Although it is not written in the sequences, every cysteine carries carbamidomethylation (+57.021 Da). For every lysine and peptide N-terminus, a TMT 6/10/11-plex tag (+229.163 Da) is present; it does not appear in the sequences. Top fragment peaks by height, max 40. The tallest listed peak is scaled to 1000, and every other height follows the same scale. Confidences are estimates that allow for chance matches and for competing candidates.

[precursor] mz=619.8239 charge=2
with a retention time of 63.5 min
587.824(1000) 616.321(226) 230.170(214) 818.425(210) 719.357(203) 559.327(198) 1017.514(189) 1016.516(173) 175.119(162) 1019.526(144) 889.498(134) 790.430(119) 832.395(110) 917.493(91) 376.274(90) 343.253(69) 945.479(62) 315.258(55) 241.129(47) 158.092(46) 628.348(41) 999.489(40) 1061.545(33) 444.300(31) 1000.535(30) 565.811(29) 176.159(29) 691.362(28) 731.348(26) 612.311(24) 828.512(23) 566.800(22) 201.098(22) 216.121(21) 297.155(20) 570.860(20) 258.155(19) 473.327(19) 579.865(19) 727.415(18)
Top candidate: LTDCVVM(+15.99)R
Match probability: 0.99
Modified residues: oxidation on M7
Formula: C48[13C]4H92N13[15N]O16S2
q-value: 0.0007
Order not fixed by the main ion series: none
Labelled peaks: 158.092: y1-NH3; 175.119: y1; 230.170: whole tag; 258.155: y2-CH4SO; 315.258: a1; 343.253: b1; 444.300: b2; 559.327: b3; 587.824: precursor-CH4SO++; 616.321: y5-CH4SO; 691.362: a4; 719.357: b4; 731.348: y6-CH4SO; 790.430: a5; 818.425: b5; 832.395: y7-CH4SO; 889.498: a6; 917.493: b6; 1000.535: b7-CH4SO

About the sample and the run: The analysed material came from Homo sapiens. The study compares the proteome and phosphoproteome of the K562 chronic myeloid leukemia cell line with an imatinib-resistant derivative (ImR), cultured with or without imatinib, to find mediators of tyrosine kinase inhibitor resistance. Further TMT plexes compare ImR cells with LIN28A shRNA knockdown against scrambled control, and K562 cells overexpressing LIN28A against empty vector. Each run is a high-pH fraction of one multiplexed TMT-11plex pool, so conditions are mixed within each run. The sample: material: cells; medium: IMDM with GlutaMAX and 10% fetal bovine serum; extract: pSer/pThr phosphopeptides (Ti4+-IMAC). Enzymatic digestion was performed using trypsin. For these measurements the instrument was Q Exactive Plus and fragmentation was done by HCD.